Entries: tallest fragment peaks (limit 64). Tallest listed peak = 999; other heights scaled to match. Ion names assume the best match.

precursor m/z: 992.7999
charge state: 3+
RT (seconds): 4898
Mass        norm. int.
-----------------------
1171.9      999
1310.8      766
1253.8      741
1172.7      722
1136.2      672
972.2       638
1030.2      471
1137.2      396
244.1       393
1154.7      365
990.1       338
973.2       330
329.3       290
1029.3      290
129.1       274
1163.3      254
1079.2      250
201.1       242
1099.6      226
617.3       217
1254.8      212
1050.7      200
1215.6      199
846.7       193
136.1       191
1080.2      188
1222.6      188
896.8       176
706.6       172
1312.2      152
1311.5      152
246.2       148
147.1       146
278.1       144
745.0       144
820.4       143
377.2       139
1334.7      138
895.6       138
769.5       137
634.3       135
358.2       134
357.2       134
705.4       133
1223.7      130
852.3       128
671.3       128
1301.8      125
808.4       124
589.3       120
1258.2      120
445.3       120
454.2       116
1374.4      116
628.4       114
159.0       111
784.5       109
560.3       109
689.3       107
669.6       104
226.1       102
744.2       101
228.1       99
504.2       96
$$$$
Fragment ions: 147.1 [y1 +K]; 246.2 [y2 +V]; 377.2 [y3 +M]; 820.4 [y7]; 1222.6 [y11]; 972.2 [y18(2+)]; 1079.2 [y20(2+) +VD]; 1171.9 [y22(2+) +AN]; 129.1 [b2 +GA]; 244.1 [b3 +D]; 357.2 [b4 +I]; 634.3 [b6 +NY]; 745.0 [b15(2+)]; 228.1 [y2-H2O]; 226.1 [b3-H2O]; 454.2 [b5-NH3]; 617.3 [b6-NH3]; 705.4 [y6 or b7]; 1136.2 [y21(2+) or b22(2+)]; 136.1 [imm Y]; 1223.7 [y11 13C]
Possible identities: {"GADINYANVDGLTALHQACIDDNVDMVK via the M+1 peak": "possible, 55%", "GADINYAN[+0.9840]VDGLTALHQACIDDNVDMVK": "unlikely, 15%", "GADINYANVDGLTALHQ[+0.9840]ACIDDNVDMVK": "unlikely, 15%"}

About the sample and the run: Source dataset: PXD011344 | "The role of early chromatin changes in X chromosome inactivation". The specimen is from Mus musculus. Proteolytic enzyme: trypsin. Spectra from Orbitrap Fusion, fragmentation method HCD. Low-resolution MS/MS; allow 0.5 m/z on fragment masses.